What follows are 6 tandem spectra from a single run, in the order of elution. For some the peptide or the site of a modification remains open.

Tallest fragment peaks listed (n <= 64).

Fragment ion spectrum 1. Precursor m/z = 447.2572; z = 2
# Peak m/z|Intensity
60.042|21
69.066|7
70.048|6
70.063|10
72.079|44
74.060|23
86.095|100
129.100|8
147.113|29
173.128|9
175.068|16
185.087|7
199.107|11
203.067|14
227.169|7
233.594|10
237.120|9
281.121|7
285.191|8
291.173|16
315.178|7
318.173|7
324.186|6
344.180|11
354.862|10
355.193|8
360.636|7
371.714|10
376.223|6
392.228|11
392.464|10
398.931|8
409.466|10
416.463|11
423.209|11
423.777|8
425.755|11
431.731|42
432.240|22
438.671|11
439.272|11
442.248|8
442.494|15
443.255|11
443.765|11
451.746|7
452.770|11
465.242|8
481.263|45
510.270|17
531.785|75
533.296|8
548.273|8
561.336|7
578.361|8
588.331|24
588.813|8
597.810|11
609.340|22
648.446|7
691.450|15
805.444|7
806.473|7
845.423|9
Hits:
1. SDIK[+43.0058]FLK (about even)
Fragment ions: imm(L/I) at 86.10, y1-H2O at 129.10, y1 at 147.11, b2 at 203.07, y4-NH3 at 561.34, y4 at 578.36, y5 at 691.45, y6 at 806.47

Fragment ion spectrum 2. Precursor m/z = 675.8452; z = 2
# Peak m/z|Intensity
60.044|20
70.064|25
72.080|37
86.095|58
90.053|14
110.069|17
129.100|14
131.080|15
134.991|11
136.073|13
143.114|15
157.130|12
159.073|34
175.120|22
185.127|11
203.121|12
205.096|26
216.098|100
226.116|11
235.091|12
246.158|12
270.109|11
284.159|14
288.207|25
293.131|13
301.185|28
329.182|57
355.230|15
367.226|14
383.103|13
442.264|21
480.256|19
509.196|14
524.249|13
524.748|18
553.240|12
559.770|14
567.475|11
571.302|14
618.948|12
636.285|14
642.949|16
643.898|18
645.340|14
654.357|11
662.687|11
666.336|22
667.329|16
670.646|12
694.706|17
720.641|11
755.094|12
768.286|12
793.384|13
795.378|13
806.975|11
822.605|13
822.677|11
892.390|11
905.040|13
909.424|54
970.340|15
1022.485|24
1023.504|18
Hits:
1. SAGLLNEWAYAR (almost certain)
Fragment ions: a1 at 60.04, imm(L/I) at 86.10, a2 at 131.08, imm(Y) at 136.07, y1 at 175.12, b3 at 216.10, y2 at 246.16, a4 at 301.19, b4 at 329.18, b5 at 442.26, y4 at 480.26, y5 at 666.34, p-NH3²⁺ at 667.33, y6 at 795.38, y7-NH3 at 892.39, y7 at 909.42

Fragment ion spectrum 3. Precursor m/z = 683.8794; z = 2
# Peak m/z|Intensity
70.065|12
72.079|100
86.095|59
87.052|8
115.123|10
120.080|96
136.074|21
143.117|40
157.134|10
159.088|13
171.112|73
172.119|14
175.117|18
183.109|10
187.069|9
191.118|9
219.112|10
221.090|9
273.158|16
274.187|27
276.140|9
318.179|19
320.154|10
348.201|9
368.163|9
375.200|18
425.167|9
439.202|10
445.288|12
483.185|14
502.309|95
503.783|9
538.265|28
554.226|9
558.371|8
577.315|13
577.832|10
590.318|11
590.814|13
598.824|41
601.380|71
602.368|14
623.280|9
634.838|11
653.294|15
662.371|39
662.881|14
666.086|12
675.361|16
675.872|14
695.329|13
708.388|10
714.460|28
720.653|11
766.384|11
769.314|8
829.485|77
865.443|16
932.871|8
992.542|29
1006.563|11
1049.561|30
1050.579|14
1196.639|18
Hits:
1. VAFGYDIVGK[+43.0058]VR (highly likely)
Fragment ions: imm(V) at 72.08, imm(L/I) at 86.10, imm(F) at 120.08, imm(Y) at 136.07, a2 at 143.12, b2 at 171.11, y1 at 175.12, internal AF-CO at 191.12, internal AF at 219.11, internal GY at 221.09, y2 at 274.19, b3 at 318.18, internal FGY at 368.16, b4 at 375.20, y3 at 445.29, internal FGYD at 483.19, y4 at 502.31, b5 at 538.27, y10-NH3²⁺ at 590.32, y10²⁺ at 598.82, y5 at 601.38, b6 at 653.29, p-NH3²⁺ at 675.36, y6 at 714.46, b7 at 766.38, y7 at 829.49, b8 at 865.44, y8 at 992.54, y9 at 1049.56, y10 at 1196.64

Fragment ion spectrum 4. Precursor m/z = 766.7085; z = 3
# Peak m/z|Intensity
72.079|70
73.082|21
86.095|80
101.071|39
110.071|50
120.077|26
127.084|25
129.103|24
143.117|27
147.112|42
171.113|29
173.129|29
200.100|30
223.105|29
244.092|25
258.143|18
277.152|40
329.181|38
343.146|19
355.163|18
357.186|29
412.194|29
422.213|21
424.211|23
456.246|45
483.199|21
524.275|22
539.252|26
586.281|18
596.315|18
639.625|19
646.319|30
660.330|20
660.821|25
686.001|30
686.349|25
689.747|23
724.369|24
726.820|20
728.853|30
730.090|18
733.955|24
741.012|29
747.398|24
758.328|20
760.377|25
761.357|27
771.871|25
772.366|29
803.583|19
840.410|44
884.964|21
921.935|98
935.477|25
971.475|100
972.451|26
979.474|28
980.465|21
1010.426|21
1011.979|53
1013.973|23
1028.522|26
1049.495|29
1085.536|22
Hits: no reliable match

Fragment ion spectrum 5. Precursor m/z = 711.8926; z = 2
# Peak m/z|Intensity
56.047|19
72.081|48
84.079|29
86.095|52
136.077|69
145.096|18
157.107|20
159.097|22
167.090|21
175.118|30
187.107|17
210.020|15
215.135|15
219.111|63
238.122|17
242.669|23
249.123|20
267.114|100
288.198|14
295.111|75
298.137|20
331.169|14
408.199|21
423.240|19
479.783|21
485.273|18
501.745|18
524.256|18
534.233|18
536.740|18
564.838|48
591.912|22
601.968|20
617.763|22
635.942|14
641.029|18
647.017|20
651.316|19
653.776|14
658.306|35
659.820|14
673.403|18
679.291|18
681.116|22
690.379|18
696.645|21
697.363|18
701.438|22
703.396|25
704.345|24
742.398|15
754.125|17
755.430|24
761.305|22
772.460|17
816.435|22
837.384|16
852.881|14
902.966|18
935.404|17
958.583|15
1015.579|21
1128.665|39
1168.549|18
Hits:
1. YMLGSVAEK[+43.0058]LLR (more likely than not)
Fragment ions: imm(V) at 72.08, imm(L/I) at 86.10, imm(Y) at 136.08, y1-H2O at 157.11, y1 at 175.12, internal SV at 187.11, a2 at 267.11, y2 at 288.20, b2 at 295.11, b3 at 408.20, y8²⁺ at 479.78, b5-H2O at 534.23, y10²⁺ at 564.84, b6 at 651.32, y5 at 701.44, b7-H2O at 704.35, y6-NH3 at 755.43, y6 at 772.46, y8 at 958.58, y9 at 1015.58, y10 at 1128.67

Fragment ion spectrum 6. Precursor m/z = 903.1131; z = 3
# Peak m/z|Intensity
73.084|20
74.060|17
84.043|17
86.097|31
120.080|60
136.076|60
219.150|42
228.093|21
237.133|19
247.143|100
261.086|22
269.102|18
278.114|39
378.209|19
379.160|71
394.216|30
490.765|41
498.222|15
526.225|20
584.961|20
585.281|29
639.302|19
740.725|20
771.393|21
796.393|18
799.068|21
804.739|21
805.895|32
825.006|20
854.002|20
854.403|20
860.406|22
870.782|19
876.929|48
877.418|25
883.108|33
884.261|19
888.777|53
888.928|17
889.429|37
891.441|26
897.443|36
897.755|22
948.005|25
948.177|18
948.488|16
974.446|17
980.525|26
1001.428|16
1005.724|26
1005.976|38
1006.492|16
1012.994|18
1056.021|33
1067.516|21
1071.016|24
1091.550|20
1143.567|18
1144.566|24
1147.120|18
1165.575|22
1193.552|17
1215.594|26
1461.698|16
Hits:
1. YNTFASELK[+43.0058]SIVGEHVDVEELER (less likely)
Fragment ions: imm(T) at 74.06, imm(E-H2O) at 84.04, imm(L/I) at 86.10, imm(F) at 120.08, imm(Y) at 136.08, b2-NH3 at 261.09, b2 at 278.11, b3 at 379.16, b4 at 526.23, y14²⁺ at 805.90, b15²⁺ at 860.41, y7 at 889.43, y15²⁺ at 891.44, p-NH3³⁺ at 897.44, y16²⁺ at 948.01, y18²⁺ at 1056.02, y19²⁺ at 1091.55, b21-H2O²⁺ at 1193.55, y21²⁺ at 1215.59

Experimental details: Species: Haloferax mediterranei ATCC 33500. Recorded for this sample: strain: R-4 (ATCC 33500); material: membrane fraction (detergent micelles); genotype: wild type; treatment: anaerobic with 50 mM nitrate (denitrifying); time: 6 days anaerobic incubation; medium: 20% salt water with 0.5% yeast extract; extract: Triton X-100 solubilised membrane proteins; method: reversed-phase peptide LC, positive ESI QTOF, Auto MS/MS. Proteins were proteolysed with trypsin. Dissociation method: CID.